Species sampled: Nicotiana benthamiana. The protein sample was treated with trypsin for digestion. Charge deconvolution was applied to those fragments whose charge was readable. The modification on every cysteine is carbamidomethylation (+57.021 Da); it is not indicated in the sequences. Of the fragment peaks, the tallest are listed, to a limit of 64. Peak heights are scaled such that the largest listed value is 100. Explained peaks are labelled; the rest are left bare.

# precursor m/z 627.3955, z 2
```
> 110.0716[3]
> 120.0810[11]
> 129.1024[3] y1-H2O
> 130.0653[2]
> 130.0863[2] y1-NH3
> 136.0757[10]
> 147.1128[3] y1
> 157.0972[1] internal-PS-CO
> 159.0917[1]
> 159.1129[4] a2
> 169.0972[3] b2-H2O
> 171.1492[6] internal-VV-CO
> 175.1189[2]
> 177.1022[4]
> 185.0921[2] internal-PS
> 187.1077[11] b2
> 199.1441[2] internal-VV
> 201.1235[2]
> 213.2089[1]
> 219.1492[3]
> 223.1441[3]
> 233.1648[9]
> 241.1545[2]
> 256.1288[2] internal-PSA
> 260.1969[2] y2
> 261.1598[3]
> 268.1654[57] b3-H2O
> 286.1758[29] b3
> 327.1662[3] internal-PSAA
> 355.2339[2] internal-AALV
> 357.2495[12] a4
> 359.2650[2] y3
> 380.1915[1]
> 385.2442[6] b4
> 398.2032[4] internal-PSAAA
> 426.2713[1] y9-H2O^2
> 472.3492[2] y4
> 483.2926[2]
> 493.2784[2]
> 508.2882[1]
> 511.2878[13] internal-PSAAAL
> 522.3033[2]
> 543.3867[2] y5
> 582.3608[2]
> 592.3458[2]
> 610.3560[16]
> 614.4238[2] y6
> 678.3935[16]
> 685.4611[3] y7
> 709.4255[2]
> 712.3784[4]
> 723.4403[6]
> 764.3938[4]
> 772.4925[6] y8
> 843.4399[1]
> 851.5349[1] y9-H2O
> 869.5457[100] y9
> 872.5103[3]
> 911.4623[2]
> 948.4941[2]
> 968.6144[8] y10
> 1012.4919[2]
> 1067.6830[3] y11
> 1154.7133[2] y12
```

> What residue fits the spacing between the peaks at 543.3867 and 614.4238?
That is a gap of 71.0371, so it matches alanine (A) (residue mass 71.0371).

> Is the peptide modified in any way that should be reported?
None to report.

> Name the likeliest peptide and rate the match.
{"VSVVPSAAALVIK": "high, 99%"}

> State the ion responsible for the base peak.
The peak at m/z 869.5457 is y9: the last 9 residues (PSAAALVIK), charge 1+.